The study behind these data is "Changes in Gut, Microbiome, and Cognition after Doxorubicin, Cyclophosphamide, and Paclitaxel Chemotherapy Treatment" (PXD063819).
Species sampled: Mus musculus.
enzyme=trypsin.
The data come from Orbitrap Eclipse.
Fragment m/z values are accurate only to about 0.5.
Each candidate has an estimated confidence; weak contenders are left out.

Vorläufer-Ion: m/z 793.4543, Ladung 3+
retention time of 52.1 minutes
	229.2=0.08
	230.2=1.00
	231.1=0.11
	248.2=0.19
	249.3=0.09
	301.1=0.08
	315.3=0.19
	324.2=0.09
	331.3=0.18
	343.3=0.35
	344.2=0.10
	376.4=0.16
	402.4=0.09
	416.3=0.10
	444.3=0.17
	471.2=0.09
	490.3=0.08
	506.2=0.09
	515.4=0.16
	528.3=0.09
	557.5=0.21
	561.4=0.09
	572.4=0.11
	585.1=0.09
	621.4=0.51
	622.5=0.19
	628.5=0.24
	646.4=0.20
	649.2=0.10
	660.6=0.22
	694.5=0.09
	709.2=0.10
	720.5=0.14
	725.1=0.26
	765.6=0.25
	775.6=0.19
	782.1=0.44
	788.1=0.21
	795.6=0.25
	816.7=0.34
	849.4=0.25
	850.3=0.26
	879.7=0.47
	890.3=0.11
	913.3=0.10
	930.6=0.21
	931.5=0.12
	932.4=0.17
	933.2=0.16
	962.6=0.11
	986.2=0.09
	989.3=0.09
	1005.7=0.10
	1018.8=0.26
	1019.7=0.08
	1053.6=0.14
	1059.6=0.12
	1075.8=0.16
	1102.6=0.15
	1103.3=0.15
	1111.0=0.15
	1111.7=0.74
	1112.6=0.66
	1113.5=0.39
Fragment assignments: 515.4 (y(4)), 572.4 (y(5)), 816.7 (y(7)), 930.6 (y(8)), 1059.6 (y(9)), 709.2 (y(10)^2), 765.6 (y(11)^2), 879.7 (y(13)^2), 1018.8 (y(15)^2), 343.3 (b(1)), 621.4 (b(3)), 720.5 (b(4)), 849.4 (b(5)), 962.6 (b(6)), 660.6 (b(7)^2), 725.1 (b(8)^2), 782.1 (b(9)^2), 989.3 (b(13)^2), 1102.6 (b(15)^2), 315.3 (a(1)), 622.5 (b(3) M+1), 931.5 (y(8) M+1)
Likeliest peptide: (+229.16)-LYDVEIK(+229.16)ENPFGIQVR (0.99)
Mods: a TMT 6/10/11-plex tag on the N-terminus and a TMT 6/10/11-plex tag on K7; Chemical formula: C104[13C]8H178N24[15N]2O30; Mass error: -0.0 ppm; Protein match: Sucrase-isomaltase, intestinal (Sis, F8VQM5); Residues: 1053-1068